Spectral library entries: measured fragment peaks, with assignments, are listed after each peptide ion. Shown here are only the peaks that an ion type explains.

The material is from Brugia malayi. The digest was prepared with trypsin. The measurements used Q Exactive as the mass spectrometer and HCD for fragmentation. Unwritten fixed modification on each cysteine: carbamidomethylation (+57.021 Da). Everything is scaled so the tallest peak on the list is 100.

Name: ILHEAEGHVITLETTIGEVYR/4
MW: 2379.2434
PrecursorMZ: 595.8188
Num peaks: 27
102.055 13 Imm-E
110.071 70 Imm-H
136.075 32 Imm-Y
158.092 9 y1-NH3
159.076 7 EG-CO internal
175.118 26 y1
187.071 12 EG internal
187.143 21 IT-CO internal
199.179 11 a2
215.138 7 IT internal
267.107 9 HE internal
286.138 6 GEV internal
321.154 12 y2-NH3
338.181 8 y2
364.232 13 b3
437.249 20 y3
444.220 23 b8++
493.754 14 b9++
566.289 14 y4
591.815 21 b11-H2O++
600.821 9 b11++
623.312 100 y5
648.357 9 b12-H2O++
721.883 15 b13++
736.397 21 y6
763.402 12 b14-H2O++
887.432 9 b8
Reliability: firm

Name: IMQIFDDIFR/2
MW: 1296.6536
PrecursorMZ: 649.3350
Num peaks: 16
101.071 18 Imm-Q
104.053 11 Imm-M
120.081 100 Imm-F
158.093 9 y1-NH3
175.119 31 y1
217.137 24 a2
245.132 11 b2
322.188 8 y2
373.190 10 b3
435.272 9 y3
518.266 10 y8-H2O++
550.299 16 y4
665.326 11 y5
812.394 34 y6
925.479 21 y7
1053.537 16 y8
Reliability: firm

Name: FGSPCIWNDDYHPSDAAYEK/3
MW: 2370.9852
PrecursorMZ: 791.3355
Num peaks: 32
110.071 81 Imm-H
120.081 100 Imm-F
129.102 26 y1-H2O
130.086 23 y1-NH3
133.043 17 Imm-C(cam)
136.075 57 Imm-Y
147.112 22 y1
159.091 25 Imm-W
177.102 18 a2
205.097 45 b2
230.095 28 PC-CO internal
258.090 61 PC internal
258.144 18 y2-H2O
276.154 11 y2
292.128 16 b3
300.118 20 PSD internal
301.129 17 WN internal
371.155 11 PSDA internal
371.174 14 b4-H2O
439.217 14 y3
581.291 14 y5
590.765 13 y10++
694.293 80 y17+++
723.304 17 y18+++
762.813 15 y13++
785.665 14 parent-NH3+++
855.852 34 y14++
880.402 58 y8
912.395 16 y15++
912.895 20 y15++ isotope
1040.935 19 y17++
1041.438 27 y17++ isotope
Reliability: firm